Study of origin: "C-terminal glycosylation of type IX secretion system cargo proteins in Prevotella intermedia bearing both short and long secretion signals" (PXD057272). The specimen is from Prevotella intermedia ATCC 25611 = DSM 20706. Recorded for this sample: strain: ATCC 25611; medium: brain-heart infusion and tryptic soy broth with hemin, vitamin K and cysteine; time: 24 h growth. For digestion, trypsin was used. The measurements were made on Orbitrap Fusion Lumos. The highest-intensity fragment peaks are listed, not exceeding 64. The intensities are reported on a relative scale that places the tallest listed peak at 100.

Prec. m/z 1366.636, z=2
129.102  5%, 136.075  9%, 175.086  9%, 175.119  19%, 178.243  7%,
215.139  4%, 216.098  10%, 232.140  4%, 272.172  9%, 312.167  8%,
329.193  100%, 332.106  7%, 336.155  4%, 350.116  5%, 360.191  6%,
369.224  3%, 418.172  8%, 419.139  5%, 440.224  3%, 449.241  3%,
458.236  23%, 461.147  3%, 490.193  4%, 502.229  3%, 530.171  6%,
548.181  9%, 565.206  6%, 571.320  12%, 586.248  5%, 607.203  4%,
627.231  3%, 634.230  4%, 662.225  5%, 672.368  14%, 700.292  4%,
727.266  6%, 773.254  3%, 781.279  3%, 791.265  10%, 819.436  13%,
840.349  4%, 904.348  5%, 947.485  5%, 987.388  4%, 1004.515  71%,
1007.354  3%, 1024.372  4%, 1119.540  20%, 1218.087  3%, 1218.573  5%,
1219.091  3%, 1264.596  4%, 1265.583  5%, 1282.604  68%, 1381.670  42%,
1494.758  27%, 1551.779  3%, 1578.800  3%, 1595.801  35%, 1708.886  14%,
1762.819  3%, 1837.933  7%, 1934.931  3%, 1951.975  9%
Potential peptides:
* SQW(ox)M(ox)SENELTLVYDGQFTLEPGR (confidence 0.90)
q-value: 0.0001
Fragment assignments:
175.119	y(1)
232.140	y(2)
329.193	y(3)
458.236	y(4)
571.320	y(5)
672.368	y(6)
819.436	y(7)
947.485	y(8)
1004.515	y(9)
1119.540	y(10)
1282.604	y(11)
1381.670	y(12)
1494.758	y(13)
1595.801	y(14)
1708.886	y(15)
1837.933	y(16)
1951.975	y(17)
216.098	b(2)
418.172	b(3)
565.206	b(4)
781.279	b(6)
1024.372	b(8)
312.167	y(3)-NH3
440.224	y(4)-H2O
1264.596	y(11)-H2O
1265.583	y(11)-NH3
548.181	b(4)-NH3
634.230	b(5)-H2O
215.139	int LT
350.116	int W(ox)M(ox)
136.075	immonium Y